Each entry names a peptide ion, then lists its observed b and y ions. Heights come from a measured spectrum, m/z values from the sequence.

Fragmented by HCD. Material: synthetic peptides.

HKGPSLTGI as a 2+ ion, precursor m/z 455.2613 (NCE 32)
132.102 55% = y1
189.123 100% = y2
266.161 43% = b2
290.171 33% = y3
310.679 9% = b6++
323.183 10% = b3
361.203 12% = b7++
389.714 29% = b8++
420.235 3% = b4
507.267 15% = b5
587.340 2% = y6
620.352 56% = b6
644.361 2% = y7
721.399 28% = b7
772.456 11% = y8
778.421 30% = b8

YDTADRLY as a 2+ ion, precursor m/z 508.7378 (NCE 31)
182.081 7% = y1
279.098 41% = b2
295.165 2% = y2
369.693 2% = y6++
380.145 4% = b3
418.201 10% = b7++
427.206 1% = y7++
451.266 9% = y3
566.293 27% = y4
637.330 38% = y5
722.310 3% = b6
738.378 100% = y6
835.394 21% = b7
853.405 49% = y7

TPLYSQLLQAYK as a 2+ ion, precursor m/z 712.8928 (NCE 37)
147.113 44% = y1
199.108 100% = b2
310.176 52% = y2
312.192 82% = b3
381.213 51% = y3
475.255 16% = b4
509.272 55% = y4
562.287 3% = b5
622.356 46% = y5
662.369 4% = y11++
690.346 9% = b6
735.440 32% = y6
803.430 17% = b7
863.499 13% = y7
916.514 4% = b8
950.531 61% = y8
1044.572 2% = b9
1113.594 52% = y9
1115.609 1% = b10
1226.678 18% = y10
1323.731 1% = y11

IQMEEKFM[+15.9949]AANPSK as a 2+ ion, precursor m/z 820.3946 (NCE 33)
147.113 13% = y1
234.145 19% = y2
242.150 100% = b2
331.198 76% = y3
373.190 12% = b3
445.241 16% = y4
502.233 7% = b4
516.278 6% = y5
587.315 5% = y6
631.276 4% = b5
699.823 20% = y12++
734.350 13% = y7
763.853 14% = y13++
881.419 13% = y8
906.439 8% = b7
1009.514 9% = y9
1138.556 9% = y10
1195.549 6% = b10
1267.599 9% = y11
1309.592 13% = b11
1398.639 24% = y12